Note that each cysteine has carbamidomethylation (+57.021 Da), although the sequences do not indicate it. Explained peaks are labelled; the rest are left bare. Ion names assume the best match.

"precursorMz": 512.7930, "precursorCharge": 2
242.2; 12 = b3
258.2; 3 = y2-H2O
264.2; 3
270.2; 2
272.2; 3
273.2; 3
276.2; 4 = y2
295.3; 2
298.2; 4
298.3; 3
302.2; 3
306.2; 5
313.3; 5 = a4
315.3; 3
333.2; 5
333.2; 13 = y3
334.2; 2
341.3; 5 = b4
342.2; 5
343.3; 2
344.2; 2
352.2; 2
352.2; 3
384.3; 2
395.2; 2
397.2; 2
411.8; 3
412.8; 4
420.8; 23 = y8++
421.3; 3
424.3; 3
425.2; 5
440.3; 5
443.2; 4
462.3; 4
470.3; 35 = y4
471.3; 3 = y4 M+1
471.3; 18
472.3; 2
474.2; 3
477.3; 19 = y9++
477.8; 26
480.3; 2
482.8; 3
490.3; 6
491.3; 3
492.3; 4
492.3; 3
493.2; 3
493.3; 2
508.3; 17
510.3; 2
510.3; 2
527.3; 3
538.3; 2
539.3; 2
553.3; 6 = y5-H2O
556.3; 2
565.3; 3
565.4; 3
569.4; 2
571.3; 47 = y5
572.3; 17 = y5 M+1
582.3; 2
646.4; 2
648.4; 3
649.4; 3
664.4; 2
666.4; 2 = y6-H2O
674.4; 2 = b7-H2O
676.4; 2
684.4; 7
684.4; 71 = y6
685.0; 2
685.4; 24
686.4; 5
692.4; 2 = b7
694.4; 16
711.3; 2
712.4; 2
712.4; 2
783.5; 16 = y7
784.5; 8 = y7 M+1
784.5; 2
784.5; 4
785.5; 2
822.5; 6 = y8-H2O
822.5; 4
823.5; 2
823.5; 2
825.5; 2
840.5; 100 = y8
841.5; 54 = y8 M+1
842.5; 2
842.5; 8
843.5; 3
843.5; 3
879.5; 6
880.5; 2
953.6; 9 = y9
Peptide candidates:
- ALGVITHGEK: 0.99
PTMs: none
Elemental formula: C45H77N13O14
Matched intensity: 59%
Bond coverage: 8 of 9
Residues whose order the peaks leave open: E9-K10

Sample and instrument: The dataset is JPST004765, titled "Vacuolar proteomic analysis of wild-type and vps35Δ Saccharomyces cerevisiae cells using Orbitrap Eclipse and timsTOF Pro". Source species: Saccharomyces cerevisiae. The sample: strain: BY4741; material: isolated vacuoles; genotype: vps35 deletion; time: stationary phase. Enzyme used for proteolysis: trypsin. MS2 resolution: low (0.5 m/z tolerance).